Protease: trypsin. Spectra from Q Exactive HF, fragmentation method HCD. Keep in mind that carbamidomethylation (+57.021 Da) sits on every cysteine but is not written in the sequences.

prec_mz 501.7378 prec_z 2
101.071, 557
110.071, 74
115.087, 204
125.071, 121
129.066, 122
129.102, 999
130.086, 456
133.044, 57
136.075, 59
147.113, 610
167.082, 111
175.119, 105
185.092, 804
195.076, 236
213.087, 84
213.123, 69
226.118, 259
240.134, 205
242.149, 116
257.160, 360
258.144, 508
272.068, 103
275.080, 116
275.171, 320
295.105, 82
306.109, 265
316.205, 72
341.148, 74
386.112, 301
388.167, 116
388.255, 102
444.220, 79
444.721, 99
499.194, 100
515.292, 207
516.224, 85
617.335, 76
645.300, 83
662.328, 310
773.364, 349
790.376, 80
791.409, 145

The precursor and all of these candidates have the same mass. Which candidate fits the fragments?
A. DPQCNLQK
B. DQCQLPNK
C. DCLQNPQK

A, DPQCNLQK. b and y ion matches: 7 for A, 2 for B and 3 for C.

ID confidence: 0.99
Fragment annotation: 147.113 is y1; 275.171 is y2; 388.255 is y3; 662.328 is y5; 444.220 is y7(2+); 213.087 is b2; 341.148 is b3; 129.102 is y1-H2O; 130.086 is y1-NH3; 257.160 is y2-H2O; 258.144 is y2-NH3; 645.300 is y5-NH3; 773.364 is y6-NH3; 195.076 is b2-H2O; 185.092 is a2; 226.118 is int PQ; 242.149 is int LQ; 275.080 is int CN; 388.167 is int CNL; 516.224 is int QCNL; 101.071 is imm. Q; 133.044 is imm. C(cam)